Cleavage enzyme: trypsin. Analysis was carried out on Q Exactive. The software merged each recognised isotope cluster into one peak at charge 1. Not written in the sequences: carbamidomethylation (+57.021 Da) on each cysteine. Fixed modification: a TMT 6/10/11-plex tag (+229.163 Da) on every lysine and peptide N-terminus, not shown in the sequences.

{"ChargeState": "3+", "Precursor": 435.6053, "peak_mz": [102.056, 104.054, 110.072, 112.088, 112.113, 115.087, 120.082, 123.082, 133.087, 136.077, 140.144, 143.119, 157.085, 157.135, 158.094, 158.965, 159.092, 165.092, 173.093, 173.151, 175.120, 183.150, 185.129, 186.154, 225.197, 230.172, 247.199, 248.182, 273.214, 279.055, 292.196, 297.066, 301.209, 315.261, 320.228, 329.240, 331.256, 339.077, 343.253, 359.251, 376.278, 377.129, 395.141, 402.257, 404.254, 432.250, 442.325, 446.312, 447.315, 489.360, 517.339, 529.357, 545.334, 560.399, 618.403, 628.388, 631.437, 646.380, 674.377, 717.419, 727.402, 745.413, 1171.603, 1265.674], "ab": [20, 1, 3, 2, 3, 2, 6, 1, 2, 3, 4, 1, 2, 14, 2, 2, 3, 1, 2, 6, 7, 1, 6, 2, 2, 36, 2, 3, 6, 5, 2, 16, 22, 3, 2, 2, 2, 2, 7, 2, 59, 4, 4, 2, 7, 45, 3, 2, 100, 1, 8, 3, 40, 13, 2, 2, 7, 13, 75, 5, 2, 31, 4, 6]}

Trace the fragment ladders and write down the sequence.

The uncharged mass of the precursor at m/z 435.6053 (3+) is 1303.794 Da.

y series, C-terminal end first, starting from the mass of water plus a proton (19.018):
y1 376.278: +357.260 = K(+229.16)
y2 447.315: +71.037 = A
y3 560.399: +113.084 = L/I
y4 631.437: +71.038 = A
Between the last y ion and the whole peptide (MH+): 673.36 = unidentified residues

b series, reading in from the N-terminus, initial value a proton (1.007):
b1 301.209: +300.202 = A with the terminal +229.16
b2 432.250: +131.041 = M
b3 545.334: +113.084 = L/I
b4 674.377: +129.043 = E
b5 745.413: +71.036 = A
The last b ion falls 541.38 short of MH+ minus water, which corresponds to unidentified residues

The matched sequence, AMLEALAK, has a theoretical mass of 1303.794 Da. The mass differences alone cannot distinguish L from I.

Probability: 0.99
Explained peaks:
* 376.278 = y1
* 447.315 = y2
* 560.399 = y3
* 631.437 = y4
* 301.209 = b1
* 432.250 = b2
* 545.334 = b3
* 674.377 = b4
* 745.413 = b5
* 359.251 = y1-NH3
* 727.402 = b5-H2O
* 273.214 = a1
* 404.254 = a2
* 517.339 = a3
* 646.380 = a4
* 717.419 = a5
* 157.135 = int. AL-CO
* 185.129 = int. AL
* 102.056 = imm E
* 104.054 = imm M
* 230.172 = cleaved tag